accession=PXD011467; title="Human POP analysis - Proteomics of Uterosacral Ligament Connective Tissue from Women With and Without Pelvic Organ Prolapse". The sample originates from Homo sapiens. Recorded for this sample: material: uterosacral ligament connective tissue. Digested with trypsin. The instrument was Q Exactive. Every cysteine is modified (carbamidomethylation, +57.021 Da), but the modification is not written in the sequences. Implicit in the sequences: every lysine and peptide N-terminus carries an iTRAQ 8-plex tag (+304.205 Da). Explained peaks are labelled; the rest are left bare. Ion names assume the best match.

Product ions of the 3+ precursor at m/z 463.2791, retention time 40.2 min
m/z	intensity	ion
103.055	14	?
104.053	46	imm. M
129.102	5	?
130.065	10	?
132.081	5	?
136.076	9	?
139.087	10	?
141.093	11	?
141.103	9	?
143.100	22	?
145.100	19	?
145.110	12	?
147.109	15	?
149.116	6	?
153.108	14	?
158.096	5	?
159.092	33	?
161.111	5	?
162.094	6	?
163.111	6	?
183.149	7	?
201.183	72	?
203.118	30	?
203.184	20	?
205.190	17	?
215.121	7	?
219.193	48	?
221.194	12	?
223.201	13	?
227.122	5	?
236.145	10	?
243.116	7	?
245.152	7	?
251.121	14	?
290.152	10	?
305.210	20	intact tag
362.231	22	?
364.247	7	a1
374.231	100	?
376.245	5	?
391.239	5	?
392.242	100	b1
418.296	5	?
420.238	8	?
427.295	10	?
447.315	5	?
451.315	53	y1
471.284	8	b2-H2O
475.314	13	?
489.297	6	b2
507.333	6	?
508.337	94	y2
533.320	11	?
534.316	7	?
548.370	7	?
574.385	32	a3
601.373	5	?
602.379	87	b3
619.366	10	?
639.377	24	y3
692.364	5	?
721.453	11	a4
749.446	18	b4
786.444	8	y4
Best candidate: SPLFMGK - 99%
PTMs: only the fixed ones
Elemental formula: C50[13C]14H106N14[15N]2O15S
Mass error: +0.0 ppm
Intensity explained: 42%
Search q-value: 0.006
Neutral mass: 1386.815 Da
Order taken from the database: none